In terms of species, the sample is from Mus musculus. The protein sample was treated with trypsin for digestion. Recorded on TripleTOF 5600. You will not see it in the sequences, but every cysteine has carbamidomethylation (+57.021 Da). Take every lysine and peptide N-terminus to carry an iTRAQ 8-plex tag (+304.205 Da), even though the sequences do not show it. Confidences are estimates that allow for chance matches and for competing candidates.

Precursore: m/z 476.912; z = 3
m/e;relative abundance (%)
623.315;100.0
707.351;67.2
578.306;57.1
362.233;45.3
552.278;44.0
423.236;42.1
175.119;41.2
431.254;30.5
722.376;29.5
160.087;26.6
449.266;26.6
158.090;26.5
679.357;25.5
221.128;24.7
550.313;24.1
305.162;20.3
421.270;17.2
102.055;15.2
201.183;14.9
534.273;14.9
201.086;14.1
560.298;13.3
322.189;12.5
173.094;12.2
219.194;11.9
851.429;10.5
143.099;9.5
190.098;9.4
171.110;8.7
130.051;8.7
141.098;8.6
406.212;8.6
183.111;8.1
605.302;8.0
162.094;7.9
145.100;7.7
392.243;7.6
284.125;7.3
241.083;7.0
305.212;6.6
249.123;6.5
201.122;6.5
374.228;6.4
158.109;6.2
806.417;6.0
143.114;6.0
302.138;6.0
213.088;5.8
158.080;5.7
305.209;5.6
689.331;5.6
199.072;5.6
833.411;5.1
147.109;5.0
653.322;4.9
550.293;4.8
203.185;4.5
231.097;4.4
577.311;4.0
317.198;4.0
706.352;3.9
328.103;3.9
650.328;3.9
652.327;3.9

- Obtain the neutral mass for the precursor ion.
  Applying (m/z − 1.00728) × 3 yields 1427.714 Da.

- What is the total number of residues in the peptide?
  Peptide length = 10 residues.

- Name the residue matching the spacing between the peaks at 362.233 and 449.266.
  It works out to 87.033, which fits serine (S) (residue mass 87.032).

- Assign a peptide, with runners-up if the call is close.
  GSEEVAETFR
How sure: 0.99

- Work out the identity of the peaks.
  102.055 imm(E)
158.090 y1-NH3
173.094 AE-CO internal
175.119 y1
201.086 AE internal
213.088 ET-H2O internal
221.128 TF-CO internal
231.097 ET internal
249.123 TF internal
305.162 y2-NH3
305.212 whole tag
322.189 y2
362.233 b1
406.212 y3-NH3
421.270 a2
423.236 y3
431.254 b2-H2O
449.266 b2
534.273 y4-H2O
550.313 a3
552.278 y4
560.298 b3-H2O
578.306 b3
605.302 y5-H2O
623.315 y5
679.357 a4
689.331 b4-H2O
707.351 b4
722.376 y6
806.417 b5
833.411 y7-H2O
851.429 y7

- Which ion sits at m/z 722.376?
  m/z 722.376 is identified as y6, representing the last 6 residues (VAETFR), charge 1+.

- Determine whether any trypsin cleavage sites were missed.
  No, none.

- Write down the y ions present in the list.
  y1, y2, y3, y4, y5, y6 and y7.

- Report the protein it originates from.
  Branched-chain-amino-acid aminotransferase, cytosolic (Bcat1, P24288), residues 17 to 26.